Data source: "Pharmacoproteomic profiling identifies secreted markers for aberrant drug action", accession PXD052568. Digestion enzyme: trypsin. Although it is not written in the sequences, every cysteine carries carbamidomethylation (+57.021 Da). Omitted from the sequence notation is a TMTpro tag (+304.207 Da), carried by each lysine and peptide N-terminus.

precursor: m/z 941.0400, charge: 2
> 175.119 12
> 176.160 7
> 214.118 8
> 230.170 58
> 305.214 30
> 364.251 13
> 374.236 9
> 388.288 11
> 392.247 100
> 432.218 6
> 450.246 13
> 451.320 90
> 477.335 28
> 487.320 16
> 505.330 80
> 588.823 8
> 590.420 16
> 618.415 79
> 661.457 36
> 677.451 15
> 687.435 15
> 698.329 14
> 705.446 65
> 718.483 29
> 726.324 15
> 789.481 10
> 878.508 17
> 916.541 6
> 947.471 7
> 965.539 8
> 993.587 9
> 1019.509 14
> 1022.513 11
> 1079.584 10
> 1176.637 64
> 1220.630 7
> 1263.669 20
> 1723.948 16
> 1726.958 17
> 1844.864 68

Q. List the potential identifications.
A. SILSPGGSCGPIK 99%

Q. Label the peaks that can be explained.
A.
451.32 y1
661.46 y3
718.48 y4
878.51 y5
965.54 y6
1079.58 y8
1176.64 y9
588.82 y9++
1263.67 y10
392.25 b1
505.33 b2
618.42 b3
705.45 b4
916.54 b7
1220.63 b10
487.32 b2-H2O
687.44 b4-H2O
364.25 a1
477.34 a2
590.42 a3
677.45 a4
305.21 tag ion

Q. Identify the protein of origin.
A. General transcription factor II-I (GTF2I, P78347), residues 207 to 219.

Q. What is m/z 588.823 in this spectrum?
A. Assignment for m/z 588.823: y9++, i.e. the last 9 residues (PGGSCGPIK), charge 2+.

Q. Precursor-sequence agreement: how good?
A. Computed m/z 941.0416, giving -1.7 ppm error.

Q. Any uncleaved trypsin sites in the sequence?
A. None present.